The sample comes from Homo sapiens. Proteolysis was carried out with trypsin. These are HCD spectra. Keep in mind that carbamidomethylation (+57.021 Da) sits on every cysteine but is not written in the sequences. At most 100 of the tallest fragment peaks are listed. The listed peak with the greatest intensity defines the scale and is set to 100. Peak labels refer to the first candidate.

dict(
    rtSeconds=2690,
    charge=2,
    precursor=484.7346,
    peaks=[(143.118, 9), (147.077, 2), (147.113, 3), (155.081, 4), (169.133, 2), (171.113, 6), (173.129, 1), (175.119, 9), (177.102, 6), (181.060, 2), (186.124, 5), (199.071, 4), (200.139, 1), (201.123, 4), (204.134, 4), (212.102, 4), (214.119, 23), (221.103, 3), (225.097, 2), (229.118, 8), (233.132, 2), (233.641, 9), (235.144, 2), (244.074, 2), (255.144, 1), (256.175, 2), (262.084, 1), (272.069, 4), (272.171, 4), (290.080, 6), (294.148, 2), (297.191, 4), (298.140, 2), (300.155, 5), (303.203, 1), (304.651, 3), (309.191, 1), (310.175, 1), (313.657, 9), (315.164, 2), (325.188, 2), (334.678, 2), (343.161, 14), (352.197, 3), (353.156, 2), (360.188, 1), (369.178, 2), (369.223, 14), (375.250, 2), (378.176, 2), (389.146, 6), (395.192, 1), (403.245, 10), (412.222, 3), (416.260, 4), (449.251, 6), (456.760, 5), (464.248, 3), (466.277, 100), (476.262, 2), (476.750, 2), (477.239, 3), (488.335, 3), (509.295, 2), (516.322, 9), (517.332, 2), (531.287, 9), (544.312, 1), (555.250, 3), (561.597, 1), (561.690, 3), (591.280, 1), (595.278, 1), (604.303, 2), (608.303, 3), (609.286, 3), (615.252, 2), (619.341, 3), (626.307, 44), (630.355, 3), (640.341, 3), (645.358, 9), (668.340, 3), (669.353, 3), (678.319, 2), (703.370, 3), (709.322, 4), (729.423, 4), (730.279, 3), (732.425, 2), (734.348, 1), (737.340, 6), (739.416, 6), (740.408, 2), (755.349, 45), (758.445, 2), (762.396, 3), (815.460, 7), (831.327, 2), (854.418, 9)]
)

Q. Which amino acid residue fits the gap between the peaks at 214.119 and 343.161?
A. A difference of 129.042 is observed; it matches glutamate (E), residue mass 129.043.

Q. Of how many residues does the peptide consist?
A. 8 amino acid residues.

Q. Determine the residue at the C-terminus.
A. Arginine, R.

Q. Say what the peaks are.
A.
175.119	y1 +R
272.171	y2 +P
369.223	y3 +P
466.277	y4 +P
233.641	y4++
626.307	y5 +C
313.657	y5++
755.349	y6 +E
378.176	y6++
854.418	y7 +V
214.119	b2 +[Carbamyl]-AV
343.161	b3 +E
255.144	y2-NH3
352.197	y3-NH3
449.251	y4-NH3
609.286	y5-NH3
737.340	y6-H2O
186.124	a2
315.164	a3
201.123	internal VE-CO
229.118	internal VE
262.084	internal EC-CO
272.069	internal EC-H2O
290.080	internal EC
389.146	internal VEC

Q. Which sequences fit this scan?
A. [Carbamyl]-AVECPPPR
Confidence in the match: 99%
Runners-up: none

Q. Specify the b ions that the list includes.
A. b2 and b3.